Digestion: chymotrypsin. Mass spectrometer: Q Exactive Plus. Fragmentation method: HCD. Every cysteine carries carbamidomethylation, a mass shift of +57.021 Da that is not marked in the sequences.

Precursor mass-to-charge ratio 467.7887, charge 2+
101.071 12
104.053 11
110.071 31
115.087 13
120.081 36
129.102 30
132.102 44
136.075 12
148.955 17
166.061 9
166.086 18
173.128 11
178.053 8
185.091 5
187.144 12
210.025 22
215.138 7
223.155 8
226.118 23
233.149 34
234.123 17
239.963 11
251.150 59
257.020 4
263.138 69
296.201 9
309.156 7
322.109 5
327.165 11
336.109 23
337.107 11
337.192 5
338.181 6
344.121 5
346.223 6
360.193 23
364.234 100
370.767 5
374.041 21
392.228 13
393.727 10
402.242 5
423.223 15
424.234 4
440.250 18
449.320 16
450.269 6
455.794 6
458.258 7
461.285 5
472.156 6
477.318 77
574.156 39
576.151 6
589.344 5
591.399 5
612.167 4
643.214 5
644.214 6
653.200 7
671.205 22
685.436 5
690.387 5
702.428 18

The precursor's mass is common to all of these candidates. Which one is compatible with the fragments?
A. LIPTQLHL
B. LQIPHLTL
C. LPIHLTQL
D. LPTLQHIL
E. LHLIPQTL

E: LHLIPQTL.

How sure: 98%
Interpreted peaks:
ion	m/z
b3	364.234
b4	477.318
b2	251.150
y1	132.102
y2	233.149
imm H	110.071
y4-H2O	440.250
b6	702.428
a4	449.320
imm Q	101.071
internal-PQT	327.165
b7-NH3 2+	393.727
a2	223.155
y4	458.258
internal-PQT-H2O	309.156
y2-H2O	215.138
b3-H2O	346.223
b7 2+	402.242
internal-HLIP	461.285